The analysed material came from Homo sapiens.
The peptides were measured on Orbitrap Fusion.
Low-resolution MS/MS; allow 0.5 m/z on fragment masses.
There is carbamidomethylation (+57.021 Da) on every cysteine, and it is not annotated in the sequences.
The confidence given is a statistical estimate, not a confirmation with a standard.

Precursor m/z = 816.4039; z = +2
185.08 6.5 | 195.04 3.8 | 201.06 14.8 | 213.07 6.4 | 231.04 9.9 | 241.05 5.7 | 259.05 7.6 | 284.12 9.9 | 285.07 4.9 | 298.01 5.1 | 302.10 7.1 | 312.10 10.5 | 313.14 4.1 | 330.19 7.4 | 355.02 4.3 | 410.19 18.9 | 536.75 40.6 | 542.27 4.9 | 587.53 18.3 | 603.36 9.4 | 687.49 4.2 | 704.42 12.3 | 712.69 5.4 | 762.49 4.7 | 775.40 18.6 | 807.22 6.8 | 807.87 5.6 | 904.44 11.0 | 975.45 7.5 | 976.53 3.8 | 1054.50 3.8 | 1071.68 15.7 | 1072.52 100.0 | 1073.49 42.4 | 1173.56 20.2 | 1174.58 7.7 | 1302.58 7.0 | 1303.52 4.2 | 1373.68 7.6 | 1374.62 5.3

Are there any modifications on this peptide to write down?
Yes - a heavy SILAC label on K12 and a heavy SILAC label on R15.

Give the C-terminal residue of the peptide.
That is arginine (R).

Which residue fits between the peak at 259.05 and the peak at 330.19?
The gap is 71.14, which matches alanine (A), residue mass 71.04.

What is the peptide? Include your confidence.
1. EEAETPAEATGK(+8.01)PQR(+10.01) (firm)

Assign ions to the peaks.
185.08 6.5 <y1> | 195.04 3.8 <none> | 201.06 14.8 <none> | 213.07 6.4 <none> | 231.04 9.9 <a2> | 241.05 5.7 <b2-H2O> | 259.05 7.6 <b2> | 284.12 9.9 <none> | 285.07 4.9 <none> | 298.01 5.1 <none> | 302.10 7.1 <a3> | 312.10 10.5 <b3-H2O> | 313.14 4.1 <y2> | 330.19 7.4 <b3> | 355.02 4.3 <none> | 410.19 18.9 <y3> | 536.75 40.6 <y10^2+> | 542.27 4.9 <b5-H2O> | 587.53 18.3 <y11^2+> | 603.36 9.4 <y5> | 687.49 4.2 <none> | 704.42 12.3 <y6> | 712.69 5.4 <none> | 762.49 4.7 <none> | 775.40 18.6 <y7> | 807.22 6.8 <none> | 807.87 5.6 <none> | 904.44 11.0 <y8> | 975.45 7.5 <y9> | 976.53 3.8 <y9 isotope> | 1054.50 3.8 <y10-H2O> | 1071.68 15.7 <none> | 1072.52 100.0 <y10> | 1073.49 42.4 <y10 isotope> | 1173.56 20.2 <y11> | 1174.58 7.7 <y11 isotope> | 1302.58 7.0 <none> | 1303.52 4.2 <none> | 1373.68 7.6 <y13> | 1374.62 5.3 <y13 isotope>

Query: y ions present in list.
y1, y2, y3, y5, y6, y7, y8, y9, y10, y11 and y13.